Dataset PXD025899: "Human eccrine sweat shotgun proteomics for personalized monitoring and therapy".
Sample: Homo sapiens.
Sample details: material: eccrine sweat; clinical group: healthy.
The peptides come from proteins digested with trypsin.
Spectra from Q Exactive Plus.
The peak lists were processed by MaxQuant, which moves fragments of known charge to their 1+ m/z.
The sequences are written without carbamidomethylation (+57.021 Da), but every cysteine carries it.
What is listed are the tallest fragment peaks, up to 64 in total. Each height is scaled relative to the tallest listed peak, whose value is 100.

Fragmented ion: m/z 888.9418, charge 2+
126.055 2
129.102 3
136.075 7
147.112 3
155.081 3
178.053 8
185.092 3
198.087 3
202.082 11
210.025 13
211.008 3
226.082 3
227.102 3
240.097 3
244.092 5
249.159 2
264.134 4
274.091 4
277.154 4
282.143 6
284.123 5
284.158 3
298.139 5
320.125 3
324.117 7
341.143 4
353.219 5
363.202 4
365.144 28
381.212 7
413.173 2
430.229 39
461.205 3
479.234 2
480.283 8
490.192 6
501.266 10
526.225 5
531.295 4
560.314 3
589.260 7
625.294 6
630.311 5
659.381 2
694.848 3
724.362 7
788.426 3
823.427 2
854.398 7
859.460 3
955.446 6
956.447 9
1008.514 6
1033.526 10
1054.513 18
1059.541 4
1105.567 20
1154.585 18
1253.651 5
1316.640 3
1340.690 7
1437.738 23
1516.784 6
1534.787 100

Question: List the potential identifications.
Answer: QDPPSVVVTSHQ[+0.9840]APGEK
Match probability: 98%

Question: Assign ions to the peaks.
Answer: y1-18 = 129.102 | y1 = 147.112 | b2-18 = 226.082 | b2 = 244.092 | internal-PPS-18 = 264.134 | internal-PPS = 282.143 | internal-PGE = 284.123 | internal-PSV = 284.158 | internal-Q[+0.9840]AP = 298.139 | b3-17 = 324.117 | b3 = 341.143 | internal-PPSV = 381.212 | y4 = 430.229 | internal-PPSVV = 480.283 | y5 = 501.266 | y6 = 630.311 | y8 = 854.398 | y9 = 955.446 | y10 = 1054.513

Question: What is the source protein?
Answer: Zinc-alpha-2-glycoprotein (AZGP1, P25311), residues 204 to 220.